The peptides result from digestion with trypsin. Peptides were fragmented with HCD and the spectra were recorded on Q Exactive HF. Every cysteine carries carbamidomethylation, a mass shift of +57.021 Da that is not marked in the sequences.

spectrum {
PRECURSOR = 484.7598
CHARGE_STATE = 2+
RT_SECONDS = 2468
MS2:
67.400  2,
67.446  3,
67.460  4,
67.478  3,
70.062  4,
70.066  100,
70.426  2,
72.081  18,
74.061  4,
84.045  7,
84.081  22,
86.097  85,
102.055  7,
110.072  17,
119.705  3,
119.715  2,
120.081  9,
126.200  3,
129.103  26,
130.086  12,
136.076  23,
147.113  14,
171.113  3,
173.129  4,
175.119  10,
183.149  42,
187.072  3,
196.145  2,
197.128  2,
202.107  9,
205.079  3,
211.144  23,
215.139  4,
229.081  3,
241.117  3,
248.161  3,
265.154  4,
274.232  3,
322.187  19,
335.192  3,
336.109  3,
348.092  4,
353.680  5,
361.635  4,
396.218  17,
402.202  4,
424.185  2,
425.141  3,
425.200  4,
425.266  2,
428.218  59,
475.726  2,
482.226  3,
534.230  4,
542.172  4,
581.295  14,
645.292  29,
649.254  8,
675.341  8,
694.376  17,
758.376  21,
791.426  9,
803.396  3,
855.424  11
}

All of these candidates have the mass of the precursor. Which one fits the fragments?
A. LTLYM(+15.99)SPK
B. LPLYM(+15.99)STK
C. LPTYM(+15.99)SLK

Answer: B
Counting the matched b and y ions gives 4 for A, 9 for B and 5 for C.

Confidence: near certain
Peak identities: 70.066 -> immonium P, 86.097 -> immonium L/I, 428.218 -> y7²⁺, 183.149 -> a2, 645.292 -> y5, 129.103 -> y1-H2O, 136.076 -> immonium Y, 211.144 -> b2, 84.081 -> immonium K-NH3, 758.376 -> y6, 396.218 -> y7-CH4SO²⁺, 694.376 -> y6-CH4SO, 147.113 -> y1, 581.295 -> y5-CH4SO, 130.086 -> y1-NH3, 855.424 -> y7, 791.426 -> y7-CH4SO, 74.061 -> immonium T, 335.192 -> y3, 482.226 -> y4, 248.161 -> y2